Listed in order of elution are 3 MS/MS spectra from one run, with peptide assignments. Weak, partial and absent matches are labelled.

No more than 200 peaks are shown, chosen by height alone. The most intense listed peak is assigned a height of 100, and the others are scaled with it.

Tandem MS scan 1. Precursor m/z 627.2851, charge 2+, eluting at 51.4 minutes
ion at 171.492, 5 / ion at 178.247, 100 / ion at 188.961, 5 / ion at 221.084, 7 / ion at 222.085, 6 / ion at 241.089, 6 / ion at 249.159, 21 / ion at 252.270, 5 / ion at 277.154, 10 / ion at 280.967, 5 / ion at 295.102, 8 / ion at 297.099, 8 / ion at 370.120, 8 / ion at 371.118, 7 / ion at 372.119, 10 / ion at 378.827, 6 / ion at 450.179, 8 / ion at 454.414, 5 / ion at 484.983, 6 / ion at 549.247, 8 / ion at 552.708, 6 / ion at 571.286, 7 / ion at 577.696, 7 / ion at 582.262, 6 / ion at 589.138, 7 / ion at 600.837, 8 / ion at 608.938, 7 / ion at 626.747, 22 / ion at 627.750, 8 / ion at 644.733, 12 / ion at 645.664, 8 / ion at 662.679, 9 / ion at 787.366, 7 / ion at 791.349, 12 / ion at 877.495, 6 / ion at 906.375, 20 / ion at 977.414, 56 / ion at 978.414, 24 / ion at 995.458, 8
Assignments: 450.18 is y3; 549.25 is y4; 791.35 is y6; 906.38 is y7; 977.41 is y8; 277.15 is b2; 787.37 is b7-NH3; 249.16 is a2; 978.41 is y8 iso1
Sequences that fit:
* IYADNQVM[+15.9949]HF (98%)
Theoretical neutral mass: 1252.5547 Da
Bonds covered: 5 of 9
Source protein: DNA polymerase epsilon catalytic subunit A (POLE, Q07864)
Protein positions: 1812-1821

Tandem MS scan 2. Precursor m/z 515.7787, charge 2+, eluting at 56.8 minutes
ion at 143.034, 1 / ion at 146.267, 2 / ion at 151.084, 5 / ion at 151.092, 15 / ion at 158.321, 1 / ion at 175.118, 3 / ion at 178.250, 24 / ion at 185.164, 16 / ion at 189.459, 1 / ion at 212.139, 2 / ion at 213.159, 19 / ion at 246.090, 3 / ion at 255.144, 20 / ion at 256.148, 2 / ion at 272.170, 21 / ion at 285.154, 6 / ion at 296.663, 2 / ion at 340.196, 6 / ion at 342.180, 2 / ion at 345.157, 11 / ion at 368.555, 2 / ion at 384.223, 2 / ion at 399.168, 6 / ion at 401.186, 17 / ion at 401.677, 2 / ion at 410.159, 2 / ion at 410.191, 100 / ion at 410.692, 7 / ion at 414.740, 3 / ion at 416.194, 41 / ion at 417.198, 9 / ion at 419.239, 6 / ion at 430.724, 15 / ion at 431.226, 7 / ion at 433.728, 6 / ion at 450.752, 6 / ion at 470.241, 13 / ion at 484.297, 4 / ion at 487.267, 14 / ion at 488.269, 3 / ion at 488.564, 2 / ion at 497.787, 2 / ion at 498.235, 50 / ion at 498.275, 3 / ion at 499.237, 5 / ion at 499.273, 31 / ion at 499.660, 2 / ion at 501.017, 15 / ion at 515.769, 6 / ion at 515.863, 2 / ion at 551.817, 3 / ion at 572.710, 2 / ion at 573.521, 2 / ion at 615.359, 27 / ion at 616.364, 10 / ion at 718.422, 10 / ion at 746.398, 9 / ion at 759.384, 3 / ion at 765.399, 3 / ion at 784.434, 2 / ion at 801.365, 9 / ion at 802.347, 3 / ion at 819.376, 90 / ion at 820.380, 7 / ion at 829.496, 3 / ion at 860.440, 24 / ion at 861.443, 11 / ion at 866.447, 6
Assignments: 175.12 is y1; 272.17 is y2; 419.24 is y3; 615.36 is y5; 746.40 is y6; 860.44 is y7; 430.72 is y7++; 285.15 is b3; 416.19 is b4; 759.38 is b7; 255.14 is y2-NH3; 399.17 is b4-NH3; 498.24 is b5-NH3; 342.18 is internal PFP; 345.16 is internal VNM; 256.15 is y2-NH3 iso1; 417.20 is b4 iso1; 431.23 is y7++ iso1; 499.24 is b5-NH3 iso1; 616.36 is y5 iso1; 861.44 is y7 iso1
Sequences that fit:
* AVNMVPFPR (99%)
Theoretical neutral mass: 1029.5430 Da
Bonds covered: 6 of 8

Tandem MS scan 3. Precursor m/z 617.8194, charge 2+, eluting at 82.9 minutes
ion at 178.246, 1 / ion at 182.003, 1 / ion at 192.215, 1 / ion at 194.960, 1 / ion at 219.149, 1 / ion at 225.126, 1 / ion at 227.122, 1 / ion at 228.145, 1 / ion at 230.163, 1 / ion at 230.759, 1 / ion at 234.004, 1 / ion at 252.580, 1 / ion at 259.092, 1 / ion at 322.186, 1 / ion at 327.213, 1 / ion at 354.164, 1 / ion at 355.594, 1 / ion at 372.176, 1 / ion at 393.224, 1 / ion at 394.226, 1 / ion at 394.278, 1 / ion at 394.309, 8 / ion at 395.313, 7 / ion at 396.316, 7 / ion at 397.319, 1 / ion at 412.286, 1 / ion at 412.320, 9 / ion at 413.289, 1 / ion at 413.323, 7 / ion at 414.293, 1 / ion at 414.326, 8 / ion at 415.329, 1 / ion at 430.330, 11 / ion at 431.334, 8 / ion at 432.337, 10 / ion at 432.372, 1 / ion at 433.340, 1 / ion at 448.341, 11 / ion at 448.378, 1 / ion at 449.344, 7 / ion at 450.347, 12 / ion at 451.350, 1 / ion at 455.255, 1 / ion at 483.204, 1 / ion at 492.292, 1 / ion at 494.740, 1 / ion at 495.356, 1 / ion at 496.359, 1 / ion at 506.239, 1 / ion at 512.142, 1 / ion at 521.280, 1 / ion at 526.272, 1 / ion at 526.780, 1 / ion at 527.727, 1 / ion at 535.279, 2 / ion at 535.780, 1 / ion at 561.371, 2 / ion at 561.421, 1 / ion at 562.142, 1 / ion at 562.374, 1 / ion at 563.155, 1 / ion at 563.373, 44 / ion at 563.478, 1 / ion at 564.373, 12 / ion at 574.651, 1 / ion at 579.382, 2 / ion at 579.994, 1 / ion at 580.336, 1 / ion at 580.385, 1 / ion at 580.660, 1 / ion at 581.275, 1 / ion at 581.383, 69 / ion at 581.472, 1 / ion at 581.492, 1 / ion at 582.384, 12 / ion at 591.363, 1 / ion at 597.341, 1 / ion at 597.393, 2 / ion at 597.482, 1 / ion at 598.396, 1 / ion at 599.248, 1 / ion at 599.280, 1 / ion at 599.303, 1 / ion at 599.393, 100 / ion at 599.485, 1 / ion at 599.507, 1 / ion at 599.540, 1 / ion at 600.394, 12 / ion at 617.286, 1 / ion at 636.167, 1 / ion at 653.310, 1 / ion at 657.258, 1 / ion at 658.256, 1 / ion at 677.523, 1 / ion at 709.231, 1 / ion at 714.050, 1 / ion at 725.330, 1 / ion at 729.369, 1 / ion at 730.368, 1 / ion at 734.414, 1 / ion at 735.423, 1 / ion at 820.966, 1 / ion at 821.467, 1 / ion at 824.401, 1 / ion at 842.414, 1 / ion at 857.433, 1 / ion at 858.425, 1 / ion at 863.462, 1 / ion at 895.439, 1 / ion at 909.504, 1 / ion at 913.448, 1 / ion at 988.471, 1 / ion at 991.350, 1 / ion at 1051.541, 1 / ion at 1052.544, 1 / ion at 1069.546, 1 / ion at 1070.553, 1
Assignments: 322.19 is y2; 393.22 is y3; 492.29 is y4; 734.41 is y6; 863.46 is y7; 259.09 is b2; 372.18 is b3; 842.41 is b7; 913.45 is b8; 1069.55 is b9; 535.28 is b9++; 354.16 is b3-H2O; 483.20 is b4-H2O; 725.33 is b6-H2O; 824.40 is b7-H2O; 895.44 is b8-H2O; 1051.54 is b9-H2O; 526.27 is b9-H2O++; 394.23 is y3 iso1; 535.78 is b9++ iso1; 735.42 is y6 iso1; 1052.54 is b9-H2O iso1; 1070.55 is b9 iso1
Sequences that fit:
* EELEELVARF (60%)
* another sequence or form (40%)

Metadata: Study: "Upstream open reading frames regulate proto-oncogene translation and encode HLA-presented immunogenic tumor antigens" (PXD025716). Sample organism: Homo sapiens. The peptides under study were measured in the absence of a protease digestion step. Fragmentation = CID.